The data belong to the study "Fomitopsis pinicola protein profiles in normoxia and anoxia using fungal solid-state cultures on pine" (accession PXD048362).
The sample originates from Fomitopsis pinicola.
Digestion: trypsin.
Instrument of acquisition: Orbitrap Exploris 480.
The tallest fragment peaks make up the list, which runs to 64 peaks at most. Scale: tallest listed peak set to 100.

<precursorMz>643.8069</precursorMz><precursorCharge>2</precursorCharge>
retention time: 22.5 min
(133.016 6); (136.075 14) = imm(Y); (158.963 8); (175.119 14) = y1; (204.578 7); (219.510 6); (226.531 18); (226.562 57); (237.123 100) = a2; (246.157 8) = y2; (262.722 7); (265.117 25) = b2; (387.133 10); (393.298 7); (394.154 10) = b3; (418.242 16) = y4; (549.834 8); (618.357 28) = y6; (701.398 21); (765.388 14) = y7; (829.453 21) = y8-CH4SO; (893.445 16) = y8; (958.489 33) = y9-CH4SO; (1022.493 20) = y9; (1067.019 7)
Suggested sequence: TYEQM[+15.9949]SLATAR
Estimated probability: 0.99
Competing matches: none in contention
Formula: C53H87N15O20S
Theoretical neutral mass: 1285.5973 Da
Error: +1.5 ppm
Share of listed intensity explained: 66%
Bond coverage: 7 of 10
Residues whose order the peaks leave open: T1-Y2, S6-L7, A8-T9